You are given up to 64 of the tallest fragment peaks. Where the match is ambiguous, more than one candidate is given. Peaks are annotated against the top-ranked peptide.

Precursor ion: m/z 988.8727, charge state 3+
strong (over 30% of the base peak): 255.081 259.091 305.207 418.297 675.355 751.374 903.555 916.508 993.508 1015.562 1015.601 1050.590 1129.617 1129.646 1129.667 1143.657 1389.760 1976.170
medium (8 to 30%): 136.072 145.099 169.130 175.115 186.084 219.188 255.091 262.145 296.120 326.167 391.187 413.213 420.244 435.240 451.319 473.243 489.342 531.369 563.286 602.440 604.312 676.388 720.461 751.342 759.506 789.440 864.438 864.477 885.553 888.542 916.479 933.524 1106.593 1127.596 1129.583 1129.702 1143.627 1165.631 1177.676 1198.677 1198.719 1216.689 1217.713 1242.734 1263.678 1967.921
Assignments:
420.244  b1
435.240  y3
563.286  y5
604.312  b3-H2O
676.388  y6
751.374  b4
864.438  b5
916.479  y8-NH3
993.508  b6
1106.593  b7
1129.617  y10
1389.760  y12
Ranking: {"[+304.2054]-DMAELELAVGQNLFPVEQLGAPYR": "90%"}
Molecular formula: C126[13C]7H210N33[15N]O40S
Calculated monoisotopic mass: 2963.5369 Da
Error: +20.0 ppm
Precursor neutral mass: 2963.596 Da
Order not fixed by the main ion series: M2-E4, A8-N12, L13-F14, P15-Q18, G20-A21, P22-R24

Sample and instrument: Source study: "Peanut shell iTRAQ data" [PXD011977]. Organism: Arachis hypogaea. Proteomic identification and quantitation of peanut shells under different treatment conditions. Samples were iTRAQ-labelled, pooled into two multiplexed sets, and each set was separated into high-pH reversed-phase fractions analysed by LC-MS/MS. Recorded for this sample: run type: fraction series; material: shell; extract: high-pH reversed-phase peptide fraction; itraq channels: mixed treatment conditions. The protease used was trypsin. Spectrometer: TripleTOF 5600.